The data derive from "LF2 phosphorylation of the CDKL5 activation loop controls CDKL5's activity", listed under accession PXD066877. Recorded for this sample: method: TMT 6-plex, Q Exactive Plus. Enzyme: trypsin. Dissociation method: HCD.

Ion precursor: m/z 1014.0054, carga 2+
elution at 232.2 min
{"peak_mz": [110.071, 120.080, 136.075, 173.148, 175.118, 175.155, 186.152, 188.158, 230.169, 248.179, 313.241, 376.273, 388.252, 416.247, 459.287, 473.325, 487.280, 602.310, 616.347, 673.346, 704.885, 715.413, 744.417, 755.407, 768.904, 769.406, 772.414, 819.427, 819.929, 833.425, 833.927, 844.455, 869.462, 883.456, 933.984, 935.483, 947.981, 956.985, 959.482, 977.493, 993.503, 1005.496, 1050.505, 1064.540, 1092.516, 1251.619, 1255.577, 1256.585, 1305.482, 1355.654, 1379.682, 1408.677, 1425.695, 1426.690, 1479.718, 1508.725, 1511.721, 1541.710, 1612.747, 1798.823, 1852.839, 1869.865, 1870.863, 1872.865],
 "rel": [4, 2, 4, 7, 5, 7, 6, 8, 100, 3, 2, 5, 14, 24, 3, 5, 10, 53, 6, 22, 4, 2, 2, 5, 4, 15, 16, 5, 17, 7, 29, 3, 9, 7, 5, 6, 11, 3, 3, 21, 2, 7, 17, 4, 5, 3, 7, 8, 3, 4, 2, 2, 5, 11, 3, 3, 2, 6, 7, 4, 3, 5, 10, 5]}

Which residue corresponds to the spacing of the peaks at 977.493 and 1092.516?
Difference 115.023, in line with aspartate (D) (residue mass 115.027).

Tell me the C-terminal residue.
D, aspartate.

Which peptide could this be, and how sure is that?
(+229.16)-WADAVYDK(+229.16)EEVED [0.99]

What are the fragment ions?
  230.169 cleaved tag
  602.310 b3
  416.247 b1
  673.346 b4
  977.493 y6
  1050.505 b7
  772.414 b5
  388.252 a1
  487.280 b2
  1256.585 y8 M+1
  833.425 b10++
  1255.577 y8
  935.483 b6
  616.347 K(+229.16)EE internal
  1425.695 y10
  1092.516 y7
  768.904 b9++
  136.075 imm Y
  959.482 y6-H2O
  459.287 a2
  715.413 K(+229.16)EEV internal
  744.417 a5

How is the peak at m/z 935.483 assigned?
Ion b6 is the peak at m/z 935.483: the first 6 residues (WADAVY), charge 1+.

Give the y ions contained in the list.
y6, y7, y8 and y10.

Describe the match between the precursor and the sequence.
The m/z should be 1014.0041 in theory, so the error is +1.3 ppm.